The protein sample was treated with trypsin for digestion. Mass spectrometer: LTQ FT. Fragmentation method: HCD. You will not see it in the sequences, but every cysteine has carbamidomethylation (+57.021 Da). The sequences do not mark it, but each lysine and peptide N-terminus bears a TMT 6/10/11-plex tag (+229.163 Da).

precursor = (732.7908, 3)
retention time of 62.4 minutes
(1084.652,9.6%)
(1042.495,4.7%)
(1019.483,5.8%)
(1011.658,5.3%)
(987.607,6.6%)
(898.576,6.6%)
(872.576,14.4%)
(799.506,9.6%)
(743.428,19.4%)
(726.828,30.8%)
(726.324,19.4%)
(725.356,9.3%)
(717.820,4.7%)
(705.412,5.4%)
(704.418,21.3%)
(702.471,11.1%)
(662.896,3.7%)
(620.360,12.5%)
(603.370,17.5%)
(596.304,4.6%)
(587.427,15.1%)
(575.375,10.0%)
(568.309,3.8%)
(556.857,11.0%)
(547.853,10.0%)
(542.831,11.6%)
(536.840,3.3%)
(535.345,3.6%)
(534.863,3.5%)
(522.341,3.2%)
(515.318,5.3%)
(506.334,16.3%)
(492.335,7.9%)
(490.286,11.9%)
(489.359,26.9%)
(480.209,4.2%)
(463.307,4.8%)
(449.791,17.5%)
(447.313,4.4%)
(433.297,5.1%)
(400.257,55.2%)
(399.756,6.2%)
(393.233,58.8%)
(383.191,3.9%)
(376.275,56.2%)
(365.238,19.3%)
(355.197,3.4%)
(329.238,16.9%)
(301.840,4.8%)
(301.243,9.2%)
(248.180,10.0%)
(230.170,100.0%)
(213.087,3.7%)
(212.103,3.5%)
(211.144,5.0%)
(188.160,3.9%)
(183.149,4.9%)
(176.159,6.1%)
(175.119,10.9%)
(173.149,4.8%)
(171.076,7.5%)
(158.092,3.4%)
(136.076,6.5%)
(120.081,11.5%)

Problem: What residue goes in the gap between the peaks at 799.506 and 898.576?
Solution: The difference is 99.070, which corresponds to valine (V), residue mass 99.068.

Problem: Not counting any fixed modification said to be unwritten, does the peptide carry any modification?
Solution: Yes, list deamidation on N8.

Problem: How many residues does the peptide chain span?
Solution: Length: 14 residues.

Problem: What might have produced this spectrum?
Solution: KPDVITPN(deam)GLNVIK - 99%

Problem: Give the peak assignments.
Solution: 230.170 cleaved tag; 376.275 y(1); 400.257 b(3)^2; 489.359 y(2); 449.791 b(4)^2; 506.334 b(5)^2; 587.427 b(1); 872.576 y(6); 542.831 y(8)^2; 702.471 y(4); 556.857 b(6)^2; 547.853 b(6)-H2O^2; 1084.652 y(8); 799.506 b(3); 898.576 b(4); 987.607 y(7); 1011.658 b(5); 596.304 int(PN(deam)GLNV); 383.191 int(PN(deam)GL); 662.896 b(8)^2

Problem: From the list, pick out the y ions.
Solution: y1, y2, y4, y6, y7 and y8.

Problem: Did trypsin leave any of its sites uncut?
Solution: None.

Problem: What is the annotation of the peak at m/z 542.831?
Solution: You are looking at y(8)^2 at m/z 542.831, which corresponds to the last 8 residues (PNGLNVIK), charge 2+.

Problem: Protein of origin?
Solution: Glycogen [starch] synthase (Gys, A0A4P2VNX2), residues 282 to 295.